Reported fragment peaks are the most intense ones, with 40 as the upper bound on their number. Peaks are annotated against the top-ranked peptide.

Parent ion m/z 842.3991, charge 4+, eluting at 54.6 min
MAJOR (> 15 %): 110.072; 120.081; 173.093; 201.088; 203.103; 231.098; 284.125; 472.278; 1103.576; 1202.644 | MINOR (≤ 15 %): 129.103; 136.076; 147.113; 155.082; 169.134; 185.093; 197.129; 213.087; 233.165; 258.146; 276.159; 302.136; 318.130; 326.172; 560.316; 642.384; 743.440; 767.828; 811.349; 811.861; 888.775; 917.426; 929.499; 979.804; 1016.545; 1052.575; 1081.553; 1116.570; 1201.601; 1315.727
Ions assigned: immonium H = 110.072 | y1-H2O = 129.103 | y1 = 147.113 | internal GP = 155.082 | internal PV-CO = 169.134 | a2 = 173.093 | internal PV = 197.129 | b2 = 201.088 | internal ET-CO = 203.103 | internal ET-H2O = 213.087 | internal ET = 231.098 | y2-H2O = 258.146 | y2 = 276.159 | b3-H2O = 284.125 | b3 = 302.136 | internal TES = 318.130 | internal PVE = 326.172 | y4 = 472.278 | y6 = 642.384 | y9 = 1016.545 | y19++ = 1081.553 | y10 = 1103.576 | y11 = 1202.644 | y12 = 1315.727
Proposed sequence: AETESGETGPM[+15.9949]VHESDIQHIVSSWTGIPVEK
Confidence: good, 90%
Calculated mass: 3365.5722 Da; Mass error: -1.4 ppm; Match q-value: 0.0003; Order taken from the database: A1-E2, E4-V12, H13-H19, S23-T25, G26-I27, P28-V29

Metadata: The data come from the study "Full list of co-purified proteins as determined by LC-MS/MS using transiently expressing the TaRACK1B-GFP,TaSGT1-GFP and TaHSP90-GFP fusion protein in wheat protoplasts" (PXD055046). Organism: Triticum aestivum. The sample: material: protoplasts; genotype: transient expression of TaSGT1-GFP; treatment: bait TaSGT1-GFP; time: 16 h after transfection; extract: immunoprecipitation eluate. The peptides result from digestion with trypsin. Fragmentation technique: HCD.